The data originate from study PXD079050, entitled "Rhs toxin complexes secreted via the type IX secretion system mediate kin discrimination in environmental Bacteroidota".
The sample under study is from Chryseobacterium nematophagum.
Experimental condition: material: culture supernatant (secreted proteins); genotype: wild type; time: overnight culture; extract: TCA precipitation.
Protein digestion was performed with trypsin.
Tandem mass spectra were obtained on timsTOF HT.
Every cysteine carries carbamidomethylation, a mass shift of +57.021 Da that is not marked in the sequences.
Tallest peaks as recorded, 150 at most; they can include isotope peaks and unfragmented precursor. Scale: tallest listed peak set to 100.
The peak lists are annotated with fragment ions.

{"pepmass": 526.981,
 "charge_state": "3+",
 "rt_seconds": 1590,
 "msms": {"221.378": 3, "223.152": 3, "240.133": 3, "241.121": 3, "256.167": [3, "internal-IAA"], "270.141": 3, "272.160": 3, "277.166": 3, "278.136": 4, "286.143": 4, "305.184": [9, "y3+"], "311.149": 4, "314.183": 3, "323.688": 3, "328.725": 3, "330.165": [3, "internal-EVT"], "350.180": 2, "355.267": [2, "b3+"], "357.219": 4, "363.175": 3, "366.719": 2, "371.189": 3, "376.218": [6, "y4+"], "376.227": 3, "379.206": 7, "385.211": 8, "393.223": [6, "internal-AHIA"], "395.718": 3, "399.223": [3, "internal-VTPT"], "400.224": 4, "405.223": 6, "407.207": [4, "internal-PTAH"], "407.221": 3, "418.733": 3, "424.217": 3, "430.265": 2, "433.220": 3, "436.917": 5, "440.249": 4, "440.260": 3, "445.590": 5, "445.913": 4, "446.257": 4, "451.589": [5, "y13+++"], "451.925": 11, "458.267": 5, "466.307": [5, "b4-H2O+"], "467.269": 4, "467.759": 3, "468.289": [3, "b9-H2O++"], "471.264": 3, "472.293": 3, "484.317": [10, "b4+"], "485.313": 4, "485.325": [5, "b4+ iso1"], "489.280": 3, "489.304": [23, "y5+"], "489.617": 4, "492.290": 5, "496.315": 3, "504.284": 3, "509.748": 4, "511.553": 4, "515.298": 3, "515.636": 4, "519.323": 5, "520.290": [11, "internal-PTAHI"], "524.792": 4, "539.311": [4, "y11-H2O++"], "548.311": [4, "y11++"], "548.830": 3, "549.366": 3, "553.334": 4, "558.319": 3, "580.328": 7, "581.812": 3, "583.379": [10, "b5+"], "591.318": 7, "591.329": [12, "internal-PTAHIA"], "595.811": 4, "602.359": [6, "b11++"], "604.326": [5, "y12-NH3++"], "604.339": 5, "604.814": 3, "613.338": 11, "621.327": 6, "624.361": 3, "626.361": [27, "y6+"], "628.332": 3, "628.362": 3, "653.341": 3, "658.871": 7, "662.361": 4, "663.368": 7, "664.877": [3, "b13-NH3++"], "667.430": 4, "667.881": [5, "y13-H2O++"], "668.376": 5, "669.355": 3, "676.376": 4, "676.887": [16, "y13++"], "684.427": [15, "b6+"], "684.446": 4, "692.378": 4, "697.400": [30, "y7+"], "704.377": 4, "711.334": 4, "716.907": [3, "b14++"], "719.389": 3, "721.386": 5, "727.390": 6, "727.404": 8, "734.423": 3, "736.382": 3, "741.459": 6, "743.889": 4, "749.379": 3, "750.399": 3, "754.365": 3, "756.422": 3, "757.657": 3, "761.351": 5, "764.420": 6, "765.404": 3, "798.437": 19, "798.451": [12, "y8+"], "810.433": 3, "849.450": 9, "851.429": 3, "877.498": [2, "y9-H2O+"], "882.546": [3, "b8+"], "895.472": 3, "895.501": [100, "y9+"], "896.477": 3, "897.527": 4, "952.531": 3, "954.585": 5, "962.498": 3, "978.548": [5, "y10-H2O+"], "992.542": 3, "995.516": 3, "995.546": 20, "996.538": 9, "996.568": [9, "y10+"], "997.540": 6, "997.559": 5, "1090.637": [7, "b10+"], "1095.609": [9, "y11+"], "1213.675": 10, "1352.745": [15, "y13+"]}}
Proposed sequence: LLKEVTPTAHIAASK 99%
Monoisotopic mass: 1577.9141 Da | Cleavages seen: 12 of 14 | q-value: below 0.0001 | Source protein: Gliding motility-associated C-terminal domain-containing protein (D1632_13400, A0A3M7L9A1) | Protein positions: 475-489 | Stretches of unproven order: A13-S14